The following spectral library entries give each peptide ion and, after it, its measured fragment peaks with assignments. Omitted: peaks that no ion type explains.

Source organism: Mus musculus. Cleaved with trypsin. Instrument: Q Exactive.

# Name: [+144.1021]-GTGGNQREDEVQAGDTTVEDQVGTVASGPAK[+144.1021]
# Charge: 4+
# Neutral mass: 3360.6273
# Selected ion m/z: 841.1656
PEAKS
• pico 101.071 intens. 29 (immonium Q)
• pico 201.123 intens. 16 (internal TV)
• pico 244.093 intens. 38 (internal DQ)
• pico 291.215 intens. 65 (y1)
• pico 459.305 intens. 75 (y3)
• pico 516.327 intens. 100 (y4)
• pico 530.252 intens. 23 (b9++)
• pico 594.772 intens. 53 (b10++)
• pico 603.359 intens. 85 (y5)
• pico 644.306 intens. 48 (b11++)
• pico 674.396 intens. 100 (y6)
• pico 708.335 intens. 87 (b12++)
• pico 743.853 intens. 45 (b13++)
• pico 772.365 intens. 22 (b14++)
• pico 773.464 intens. 22 (y7)
• pico 829.878 intens. 73 (b15++)
• pico 871.396 intens. 23 (b16-H2O++)
• pico 880.401 intens. 21 (b16++)
• pico 921.920 intens. 57 (b17-H2O++)
• pico 931.527 intens. 67 (y9)
• pico 1059.493 intens. 18 (b9)
• pico 1102.496 intens. 22 (b20++)
• pico 1287.605 intens. 17 (b11)
Match confidence: 99%

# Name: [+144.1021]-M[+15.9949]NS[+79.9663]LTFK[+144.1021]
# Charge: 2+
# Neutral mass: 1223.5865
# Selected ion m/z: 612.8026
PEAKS
• pico 120.081 intens. 22 (immonium F)
• pico 145.109 intens. 53 (whole tag)
• pico 291.215 intens. 100 (y1)
• pico 292.144 intens. 17 (b1)
• pico 342.189 intens. 11 (b2-CH4SO)
• pico 382.136 intens. 14 (internal S[+79.9663]LT)
• pico 438.283 intens. 65 (y2)
• pico 475.211 intens. 17 (b3-H3PO4)
• pico 539.331 intens. 47 (y3)
• pico 563.813 intens. 25 (p-H3PO4++)
• pico 652.415 intens. 28 (y4)
• pico 721.436 intens. 42 (y5-H3PO4)
• pico 835.480 intens. 35 (y6-H3PO4)
Match confidence: 99%